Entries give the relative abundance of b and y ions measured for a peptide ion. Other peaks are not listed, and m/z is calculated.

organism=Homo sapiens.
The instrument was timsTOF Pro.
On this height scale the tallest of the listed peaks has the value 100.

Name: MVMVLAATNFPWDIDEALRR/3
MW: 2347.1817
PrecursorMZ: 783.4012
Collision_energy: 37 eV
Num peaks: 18
231.116 86 b2
362.157 64 b3
461.225 43 b4
515.341 32 y4
574.309 21 b5
635.831 32 y10²⁺
645.346 36 b6
709.365 37 y11²⁺
716.383 42 b7
766.386 24 y12²⁺
816.910 54 y13²⁺
817.431 61 b8
852.429 64 y14²⁺
872.495 51 y7
887.947 51 y15²⁺
944.489 100 y16²⁺
994.023 58 y17²⁺
1059.544 73 y18²⁺

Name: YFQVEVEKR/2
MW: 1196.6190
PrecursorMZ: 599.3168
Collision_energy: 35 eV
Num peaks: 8
303.214 13 y2
432.257 76 y3
531.325 53 y4
538.266 47 b4
660.367 46 y5
759.436 100 y6
887.495 57 y7
1034.563 23 y8

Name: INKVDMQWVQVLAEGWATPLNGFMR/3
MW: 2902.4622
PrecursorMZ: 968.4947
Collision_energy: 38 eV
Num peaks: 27
417.718 74 y7²⁺
453.228 9 y3
455.298 19 b4
510.249 52 y4
570.325 75 b5
596.800 18 y10²⁺
621.819 34 b10²⁺
624.292 17 y5
625.311 84 y11²⁺
671.353 84 b11²⁺
701.365 48 b6
725.351 80 y13²⁺
727.895 100 b12²⁺
763.413 39 b13²⁺
827.935 68 b14²⁺
829.424 98 b7
834.429 73 y7
856.445 46 b15²⁺
895.456 45 y16²⁺
935.477 81 y8
985.004 91 b17²⁺
1006.514 24 y9
1035.527 29 b18²⁺
1114.571 20 b9
1192.593 44 y10
1249.615 44 y11
1454.782 34 b12